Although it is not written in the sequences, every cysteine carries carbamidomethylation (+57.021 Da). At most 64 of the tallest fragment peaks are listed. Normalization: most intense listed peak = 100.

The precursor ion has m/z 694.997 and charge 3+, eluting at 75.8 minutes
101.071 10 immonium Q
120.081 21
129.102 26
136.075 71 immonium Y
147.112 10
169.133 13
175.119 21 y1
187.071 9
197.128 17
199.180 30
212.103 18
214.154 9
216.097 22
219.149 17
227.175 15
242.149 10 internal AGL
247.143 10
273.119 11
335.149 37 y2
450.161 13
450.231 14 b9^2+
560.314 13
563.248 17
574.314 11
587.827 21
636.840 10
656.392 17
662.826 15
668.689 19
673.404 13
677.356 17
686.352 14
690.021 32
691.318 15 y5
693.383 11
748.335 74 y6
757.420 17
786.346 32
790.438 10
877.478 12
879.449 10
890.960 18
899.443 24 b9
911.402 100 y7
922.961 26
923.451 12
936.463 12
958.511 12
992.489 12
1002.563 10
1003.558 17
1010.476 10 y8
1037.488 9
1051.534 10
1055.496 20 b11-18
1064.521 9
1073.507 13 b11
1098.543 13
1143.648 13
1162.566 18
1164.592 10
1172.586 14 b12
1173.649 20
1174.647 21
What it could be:
- DKADVEAGLSSVYGQLDCR (confidence 90%)
Chemical formula: C86H139N25O33S
Theoretical neutral mass: 2081.9688 Da
Source protein: RagB/SusD family nutrient uptake outer membrane protein (DWX27_02180, A0A3E4KPR3)
Taxon: Bacteroides intestinalis

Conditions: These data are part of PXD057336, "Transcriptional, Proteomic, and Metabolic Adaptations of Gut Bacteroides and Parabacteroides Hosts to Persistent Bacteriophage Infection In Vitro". Digestion protease: trypsin. Instrument = Orbitrap Exploris 480; fragmentation = HCD.